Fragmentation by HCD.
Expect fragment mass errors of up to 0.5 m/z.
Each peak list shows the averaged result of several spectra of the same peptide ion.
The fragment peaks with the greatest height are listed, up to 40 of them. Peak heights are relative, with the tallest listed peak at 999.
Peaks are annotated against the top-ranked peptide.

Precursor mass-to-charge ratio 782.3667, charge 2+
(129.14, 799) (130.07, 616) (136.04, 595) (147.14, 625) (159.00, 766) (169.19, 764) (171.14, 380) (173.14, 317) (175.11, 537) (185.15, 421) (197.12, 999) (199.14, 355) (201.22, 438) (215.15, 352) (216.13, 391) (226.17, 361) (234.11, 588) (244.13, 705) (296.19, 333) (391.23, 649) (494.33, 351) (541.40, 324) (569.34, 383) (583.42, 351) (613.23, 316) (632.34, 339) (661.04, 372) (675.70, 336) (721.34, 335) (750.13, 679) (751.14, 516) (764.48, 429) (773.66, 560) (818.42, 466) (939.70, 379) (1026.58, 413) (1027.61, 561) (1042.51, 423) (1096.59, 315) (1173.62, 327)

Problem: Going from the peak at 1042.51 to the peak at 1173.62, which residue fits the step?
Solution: The spacing of 131.11 matches methionine (M), whose residue mass is 131.04.

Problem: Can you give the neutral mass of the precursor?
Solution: It is 1562.719 Da, since (m/z − 1.00728) × 2 gives that value.

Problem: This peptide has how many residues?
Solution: Residue count: 13.

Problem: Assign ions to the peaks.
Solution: 129.14: y1-H2O, 147.14: y1, 159.00: W immonium, 216.13: a2, 226.17: b2-H2O, 234.11: y2, 244.13: b2, 391.23: b3, 632.34: y6, 661.04: y11++, 773.66: p-H2O++, 818.42: y7, 1042.51: y9, 1173.62: y10

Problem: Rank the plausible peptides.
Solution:
  NEFMSHWDGLLSK: confident, 99%

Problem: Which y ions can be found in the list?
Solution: y1, y2, y6, y7, y9, y10 and y11.

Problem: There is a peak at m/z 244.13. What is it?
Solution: It is b2 at m/z 244.13: the first 2 residues (NE), charge 1+.